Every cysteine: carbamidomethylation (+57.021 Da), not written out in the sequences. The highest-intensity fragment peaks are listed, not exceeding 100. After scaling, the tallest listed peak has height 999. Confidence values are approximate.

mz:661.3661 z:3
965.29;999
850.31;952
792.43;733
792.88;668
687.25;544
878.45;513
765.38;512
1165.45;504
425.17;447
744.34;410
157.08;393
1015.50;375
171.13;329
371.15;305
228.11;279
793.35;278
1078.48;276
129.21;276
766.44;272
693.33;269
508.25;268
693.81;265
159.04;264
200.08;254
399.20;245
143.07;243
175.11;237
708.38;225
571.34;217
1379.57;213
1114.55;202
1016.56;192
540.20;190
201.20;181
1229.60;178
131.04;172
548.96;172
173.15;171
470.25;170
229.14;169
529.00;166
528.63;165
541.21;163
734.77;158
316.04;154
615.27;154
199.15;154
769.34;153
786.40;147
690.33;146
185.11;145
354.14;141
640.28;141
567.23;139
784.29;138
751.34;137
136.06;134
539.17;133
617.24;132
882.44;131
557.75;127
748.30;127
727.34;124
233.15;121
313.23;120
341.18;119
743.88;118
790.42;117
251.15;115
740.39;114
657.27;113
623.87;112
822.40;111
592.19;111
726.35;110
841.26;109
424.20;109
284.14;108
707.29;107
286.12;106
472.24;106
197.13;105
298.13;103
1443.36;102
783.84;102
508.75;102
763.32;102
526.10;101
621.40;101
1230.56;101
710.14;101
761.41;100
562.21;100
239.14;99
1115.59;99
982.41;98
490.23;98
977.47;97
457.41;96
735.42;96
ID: LGIDPTGVDVHLGHSIPVR
Estimated probability: 0.99
Competing matches: nothing close
Molecular formula: C88H144N26O26; Error: +1.0 ppm; Species: Trichodesmium erythraeum; Precursor neutral mass: 1981.076 Da; Order taken from the database: L1-G2, G7-V8, S15-I16, P17-V18
Explained peaks:
143.07,a2
157.08,y1-H2O
171.13,b2
175.11,y1
284.14,b3
286.12,y5++
354.14,y3-NH3
371.15,y3
399.20,b4
508.25,y9++
557.75,y10++
571.34,y5
615.27,y11++
690.33,y6-H2O
693.33,y13++
708.38,y6
744.34,y14++
765.38,y7
766.44,y7 13C
792.43,y15++
850.31,y16++
878.45,y8
1015.50,y9
1016.56,y9 13C
1114.55,y10
1115.59,y10 13C
1229.60,y11
1230.56,y11 13C

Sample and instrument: Organism of origin: Trichodesmium erythraeum IMS101. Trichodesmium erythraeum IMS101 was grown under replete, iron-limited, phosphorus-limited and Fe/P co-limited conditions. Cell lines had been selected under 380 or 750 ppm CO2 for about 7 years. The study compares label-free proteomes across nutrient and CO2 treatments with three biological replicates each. Conditions of this sample: strain: IMS101. Cleaved with trypsin. Which instrument? Orbitrap Fusion. Fragment m/z values are accurate only to about 0.5.